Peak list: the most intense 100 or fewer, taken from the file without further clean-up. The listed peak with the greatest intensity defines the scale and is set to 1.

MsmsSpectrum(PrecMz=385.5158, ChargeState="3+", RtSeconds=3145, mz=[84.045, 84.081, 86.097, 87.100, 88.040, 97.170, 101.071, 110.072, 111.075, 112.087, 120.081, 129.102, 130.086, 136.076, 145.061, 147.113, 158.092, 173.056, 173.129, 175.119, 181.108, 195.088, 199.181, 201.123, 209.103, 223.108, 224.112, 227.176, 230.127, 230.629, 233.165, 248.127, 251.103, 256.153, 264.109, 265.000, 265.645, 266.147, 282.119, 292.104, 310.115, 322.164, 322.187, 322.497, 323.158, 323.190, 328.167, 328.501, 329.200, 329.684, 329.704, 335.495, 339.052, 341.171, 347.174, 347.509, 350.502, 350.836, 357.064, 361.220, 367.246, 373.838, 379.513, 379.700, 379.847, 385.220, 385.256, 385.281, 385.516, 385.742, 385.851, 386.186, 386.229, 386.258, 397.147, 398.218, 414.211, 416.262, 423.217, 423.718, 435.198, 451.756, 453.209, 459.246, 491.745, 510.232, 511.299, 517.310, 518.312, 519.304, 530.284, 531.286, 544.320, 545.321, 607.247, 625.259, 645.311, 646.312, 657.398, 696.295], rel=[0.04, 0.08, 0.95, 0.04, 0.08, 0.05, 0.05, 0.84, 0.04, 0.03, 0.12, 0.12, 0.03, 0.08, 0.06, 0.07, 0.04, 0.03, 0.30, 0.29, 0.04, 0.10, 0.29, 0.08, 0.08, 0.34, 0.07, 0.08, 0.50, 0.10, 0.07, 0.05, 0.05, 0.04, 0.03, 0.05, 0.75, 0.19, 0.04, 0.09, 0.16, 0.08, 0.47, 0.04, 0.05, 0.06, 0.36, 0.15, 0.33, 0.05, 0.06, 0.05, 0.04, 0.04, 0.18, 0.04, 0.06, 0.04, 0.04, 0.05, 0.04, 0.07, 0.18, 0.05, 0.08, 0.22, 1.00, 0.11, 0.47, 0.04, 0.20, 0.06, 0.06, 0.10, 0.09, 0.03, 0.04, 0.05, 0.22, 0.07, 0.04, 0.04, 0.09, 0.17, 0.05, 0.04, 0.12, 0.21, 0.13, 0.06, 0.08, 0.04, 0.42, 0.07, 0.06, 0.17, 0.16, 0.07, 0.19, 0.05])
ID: DGHSLDAHFR, probability 0.99
Mods: none; Molecular formula: C49H71N17O16; Bond coverage: 9 of 9; From protein: Protein purity of essence (poe, Q9VLT5); Residues: 3381-3390; Organism: Drosophila melanogaster; Residues whose order the peaks leave open: none
Labelled peaks: imm. L/I 86.097, imm. L/I 13C 87.100, a1 88.040, imm. H 110.072, imm. H 13C 111.075, imm. R-NH3 112.087, imm. F 120.081, a2 145.061, y1-NH3 158.092, b2 173.056, int. SL-CO 173.129, y1 175.119, int. AH-CO 181.108, int. GH 195.088, int. SL 201.123, int. AH 209.103, y3++ 230.127, y3++ 13C 230.629, y4++ 265.645, y4++ 13C 266.147, a3 282.119, b3-H2O 292.104, b3 310.115, y2 322.187, y5++ 323.158, y2 13C 323.190, y8+++ 328.167, y8+++ 13C 328.501, y9+++ 347.174, y9+++ 13C 347.509, precursor-H2O+++ 379.513, y6++ 379.700, precursor-H2O+++ 13C 379.847, precursor+++ 385.516, precursor+++ 13C 385.851, precursor+++ 13C2 386.186, b4 397.147, y7-H2O++ 414.211, y7++ 423.217, y7++ 13C 423.718, int. HSLD 453.209, y3 459.246, y8++ 491.745, b5 510.232, y4 530.284, y4 13C 531.286, b6-H2O 607.247, b6 625.259, y5 645.311, y5 13C 646.312, b7 696.295

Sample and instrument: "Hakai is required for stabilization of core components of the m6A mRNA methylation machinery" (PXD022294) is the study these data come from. Sampled organism(s): Drosophila melanogaster. Sample conditions: strain: S2R+; material: cells; genotype: control knockdown (lacZ dsRNA). Proteolysis was carried out with trypsin. MS/MS on Q Exactive Plus, fragmentation by HCD.